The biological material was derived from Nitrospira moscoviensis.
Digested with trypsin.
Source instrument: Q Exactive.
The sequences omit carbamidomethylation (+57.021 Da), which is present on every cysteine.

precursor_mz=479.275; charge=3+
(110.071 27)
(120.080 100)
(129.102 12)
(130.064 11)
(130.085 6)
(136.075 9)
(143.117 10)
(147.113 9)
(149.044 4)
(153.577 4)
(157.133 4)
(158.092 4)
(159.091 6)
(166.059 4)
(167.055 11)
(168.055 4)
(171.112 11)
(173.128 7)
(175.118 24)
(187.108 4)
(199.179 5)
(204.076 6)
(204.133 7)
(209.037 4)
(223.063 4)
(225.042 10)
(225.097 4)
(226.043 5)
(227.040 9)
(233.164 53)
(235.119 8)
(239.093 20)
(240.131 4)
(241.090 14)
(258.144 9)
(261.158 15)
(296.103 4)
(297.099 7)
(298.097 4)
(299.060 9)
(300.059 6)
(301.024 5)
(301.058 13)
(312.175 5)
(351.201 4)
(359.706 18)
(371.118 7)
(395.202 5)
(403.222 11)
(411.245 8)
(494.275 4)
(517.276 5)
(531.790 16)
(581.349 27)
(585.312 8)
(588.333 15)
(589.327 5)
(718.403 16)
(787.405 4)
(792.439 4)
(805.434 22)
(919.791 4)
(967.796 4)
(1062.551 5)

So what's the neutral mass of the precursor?
Subtract 1.00728 from the m/z and multiply the result by 3: 1434.803 Da.

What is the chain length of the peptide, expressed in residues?
The peptide is 13 residues long.

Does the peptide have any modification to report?
No.

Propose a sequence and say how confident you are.
1) FLLGSISHGIVHR: 0.99

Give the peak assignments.
175.118 (y1), 312.175 (y2), 411.245 (y3), 581.349 (y5), 359.706 (y6^2), 805.434 (y7), 403.222 (y7^2), 531.790 (y10^2), 588.333 (y11^2), 261.158 (b2), 718.403 (b7), 158.092 (y1-17), 494.275 (y9-18^2), 233.164 (a2), 143.117 (int LG-28), 171.112 (int LG), 225.097 (int SH), 240.131 (int LGS-18), 258.144 (int LGS), 395.202 (int ISHG), 110.071 (immonium H), 120.080 (immonium F)

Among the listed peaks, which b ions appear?
b2 and b7.

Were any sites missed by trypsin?
There are none.

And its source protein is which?
Putative Universal stress protein (NITMOv2_3935, A0A0K2GH84), residues 264 to 276.

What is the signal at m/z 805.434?
Peak m/z 805.434 -> y7: the last 7 residues (SHGIVHR), charge 1+.